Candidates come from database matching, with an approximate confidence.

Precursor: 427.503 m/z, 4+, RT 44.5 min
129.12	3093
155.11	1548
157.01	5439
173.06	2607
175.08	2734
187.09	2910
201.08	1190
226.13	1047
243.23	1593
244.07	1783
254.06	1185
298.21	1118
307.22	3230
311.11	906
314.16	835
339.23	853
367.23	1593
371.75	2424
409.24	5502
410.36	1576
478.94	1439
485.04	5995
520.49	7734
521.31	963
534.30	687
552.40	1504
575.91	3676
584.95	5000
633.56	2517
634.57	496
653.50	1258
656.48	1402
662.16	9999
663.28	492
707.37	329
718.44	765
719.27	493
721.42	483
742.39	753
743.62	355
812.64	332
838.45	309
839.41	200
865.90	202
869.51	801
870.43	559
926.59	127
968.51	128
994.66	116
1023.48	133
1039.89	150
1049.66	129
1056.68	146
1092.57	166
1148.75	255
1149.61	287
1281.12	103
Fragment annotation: y1 175.08, y4++ 243.23, y5++ 307.22, y6 742.39, y6++ 371.75, y8 968.51, y8++ 485.04, y9++ 520.49, y10++ 584.95, y11++ 633.56, y12++ 662.16, y13++ 718.44, y1-H2O 157.01, y2-NH3 314.16, y7-NH3 838.45, y10-H2O++ 575.91, b3-H2O 254.06, b4-H2O 367.23, b8-H2O 721.42, a3 244.07, y7-NH3 isotope 839.41
Call: LGTIGPEALLEKPGRR (near certain, 99%)
Modified residues: none
Formula: C75H131N23O22
Calculated mass: 1705.9839 Da
Share of listed intensity explained: 62%
Protein: Uncharacterized protein C6orf47 homolog (D17h6s53e, Q9Z1R4)
Organism: Mus musculus
Order not shown by the fragments: L1-T3, P13-R15

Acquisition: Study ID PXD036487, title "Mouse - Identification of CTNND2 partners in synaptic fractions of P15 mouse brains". Biological source: Mus musculus. The sample: strain: Swiss; material: brain synaptic membrane fraction; time: postnatal day 15. The proteins underwent trypsin digestion. Measured on Orbitrap Fusion (HCD). Expect fragment mass errors of up to 0.5 m/z.